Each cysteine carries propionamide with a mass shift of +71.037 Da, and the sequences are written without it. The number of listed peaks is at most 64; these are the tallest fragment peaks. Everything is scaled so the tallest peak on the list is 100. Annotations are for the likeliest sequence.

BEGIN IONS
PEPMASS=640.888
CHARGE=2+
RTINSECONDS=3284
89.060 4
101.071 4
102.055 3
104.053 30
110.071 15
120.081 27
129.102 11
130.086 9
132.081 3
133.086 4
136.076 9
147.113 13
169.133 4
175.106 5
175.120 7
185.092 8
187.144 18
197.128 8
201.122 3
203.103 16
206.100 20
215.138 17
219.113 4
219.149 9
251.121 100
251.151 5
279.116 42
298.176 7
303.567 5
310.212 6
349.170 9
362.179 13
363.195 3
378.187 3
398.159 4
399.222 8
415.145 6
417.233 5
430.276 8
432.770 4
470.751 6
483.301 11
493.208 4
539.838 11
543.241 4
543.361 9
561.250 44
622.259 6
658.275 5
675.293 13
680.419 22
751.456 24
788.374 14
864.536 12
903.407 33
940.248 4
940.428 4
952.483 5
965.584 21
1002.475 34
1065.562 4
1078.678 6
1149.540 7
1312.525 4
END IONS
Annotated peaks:
175.120	y1
430.276	y4
543.361	y5
680.419	y6
751.456	y7
864.536	y8
432.770	y8^2+
965.584	y9
483.301	y9^2+
1078.678	y10
539.838	y10^2+
203.103	b2
417.233	b4
185.092	b2-18
298.176	b3-18
399.222	b4-18
175.106	a2
110.071	Imm-H
Potential peptides: {"TTITLAHLLAAR": "99%"}
Modified residues: none
Chemical formula: C57H101N17O16
Calculated monoisotopic mass: 1279.7612 Da
Cleavages seen: 8 of 11
Protein: Family with sequence similarity 98 member B (FAM98B, A0AAA9T5P2)
Location: 264-275
Species: Bos taurus
Probably co-isolated: MFVDLNPDSDK, charge 2, m/z 640.79; its peaks: y1 147.113, b2 279.116, y3 349.170, b4 493.208, y5 561.250, y6 675.293, y7 788.374, y8 903.407, y9 1002.475, y10 1149.540

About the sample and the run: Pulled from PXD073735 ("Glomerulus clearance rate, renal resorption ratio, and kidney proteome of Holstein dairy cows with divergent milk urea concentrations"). Organism: Bos taurus. Sample details: strain: German Holstein; material: kidney cortex and medulla; medium: total mixed ration, 15% crude protein. Protease: trypsin. The mass spectrometer used for acquisition was Q Exactive HF.